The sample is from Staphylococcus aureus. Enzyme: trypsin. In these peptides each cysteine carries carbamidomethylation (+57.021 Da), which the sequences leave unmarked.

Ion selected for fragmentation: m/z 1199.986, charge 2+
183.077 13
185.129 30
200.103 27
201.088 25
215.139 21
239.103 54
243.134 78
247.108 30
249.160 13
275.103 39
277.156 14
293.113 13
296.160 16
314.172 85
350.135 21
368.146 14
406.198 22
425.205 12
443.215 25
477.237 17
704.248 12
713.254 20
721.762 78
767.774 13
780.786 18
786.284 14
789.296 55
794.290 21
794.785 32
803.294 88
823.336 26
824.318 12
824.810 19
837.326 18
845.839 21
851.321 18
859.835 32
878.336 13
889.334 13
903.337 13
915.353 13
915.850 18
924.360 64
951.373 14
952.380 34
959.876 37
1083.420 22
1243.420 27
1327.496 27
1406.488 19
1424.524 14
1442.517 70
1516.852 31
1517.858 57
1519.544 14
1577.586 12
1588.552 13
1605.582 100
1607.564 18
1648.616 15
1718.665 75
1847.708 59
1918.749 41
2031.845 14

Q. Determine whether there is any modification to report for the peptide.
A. None to report.

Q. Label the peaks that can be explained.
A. 183.077 b2-NH3; 185.129 AL internal; 200.103 b2; 201.088 EA internal; 215.139 IE-CO internal; 239.103 y2; 243.134 IE internal; 249.160 YI-CO internal; 275.103 EY-H2O internal; 277.156 YI internal; 293.113 EY internal; 296.160 IEA-H2O internal; 314.172 IEA internal; 350.135 y3-H2O; 368.146 y3; 406.198 YIE internal; 443.215 EALE internal; 477.237 YIEA internal; 713.254 b13-NH3^2; 721.762 b13^2; 794.290 b14-H2O^2; 794.785 b14-NH3^2; 803.294 b14^2; 823.336 b8; 851.321 b15-NH3^2; 859.835 b15^2; 915.353 b16-H2O^2; 915.850 b16-NH3^2; 924.360 b16^2; 952.380 b9; 959.876 b17^2; 1083.420 b10; 1327.496 b12; 1442.517 b13; 1577.586 a14; 1588.552 b14-NH3; 1605.582 b14; 1718.665 b15; 1847.708 b16; 1918.749 b17; 2031.845 b18

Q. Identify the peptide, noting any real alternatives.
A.
- AQGNDEAHEMDEDYIEALEYG	99%

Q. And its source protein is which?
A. Lysine--tRNA ligase (lysS, Q53638), residues 439 to 459 (other genes whose proteins hold it: 2).

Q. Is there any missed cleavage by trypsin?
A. None were missed.

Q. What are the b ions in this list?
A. b2, b8, b9, b10, b12, b13, b14, b15, b16, b17 and b18.